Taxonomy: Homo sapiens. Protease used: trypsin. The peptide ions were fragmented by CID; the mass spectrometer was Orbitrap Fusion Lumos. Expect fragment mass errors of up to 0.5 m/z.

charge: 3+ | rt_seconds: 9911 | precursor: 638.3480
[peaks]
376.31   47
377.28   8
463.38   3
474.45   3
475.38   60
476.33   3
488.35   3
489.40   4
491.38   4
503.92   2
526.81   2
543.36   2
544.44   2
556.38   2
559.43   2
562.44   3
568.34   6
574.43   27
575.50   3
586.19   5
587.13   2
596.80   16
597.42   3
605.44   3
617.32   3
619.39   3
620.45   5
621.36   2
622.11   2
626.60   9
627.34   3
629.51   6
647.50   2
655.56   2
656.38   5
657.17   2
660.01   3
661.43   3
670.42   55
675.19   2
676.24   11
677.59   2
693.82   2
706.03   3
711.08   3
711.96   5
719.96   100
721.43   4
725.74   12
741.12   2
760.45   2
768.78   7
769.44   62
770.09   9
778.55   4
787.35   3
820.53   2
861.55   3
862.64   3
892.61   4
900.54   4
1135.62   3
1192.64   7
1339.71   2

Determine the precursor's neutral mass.
1912.022 Da, calculated as (m/z − 1.00728) × 3.

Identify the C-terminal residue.
Lysine, K.

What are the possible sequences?
  (+229.16)-MMLGTEGGEGFVVK(+229.16) (99%)

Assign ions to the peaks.
y1+ at 376.31 | y1+ isotope at 377.28 | y2+ at 475.38 | y2+ isotope at 476.33 | b8++ at 503.92 | b9++ at 568.34 | y3+ at 574.43 | y3+ isotope at 575.50 | b10++ at 596.80 | b3+ at 605.44 | y10++ at 626.60 | b11++ at 670.42 | b12++ at 719.96 | y4+ at 721.43 | b13++ at 769.44 | y5+ at 778.55 | b6+ at 892.61 | b9+ at 1135.62 | b10+ at 1192.64 | b11+ at 1339.71

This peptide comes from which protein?
Heterogeneous nuclear ribonucleoprotein H (HNRNPH1, P31943), residues 1 to 14.

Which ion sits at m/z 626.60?
The peak at m/z 626.60 is the ion y10++, which here means the last 10 residues (TEGGEGFVVK), charge 2+.

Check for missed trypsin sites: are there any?
Zero.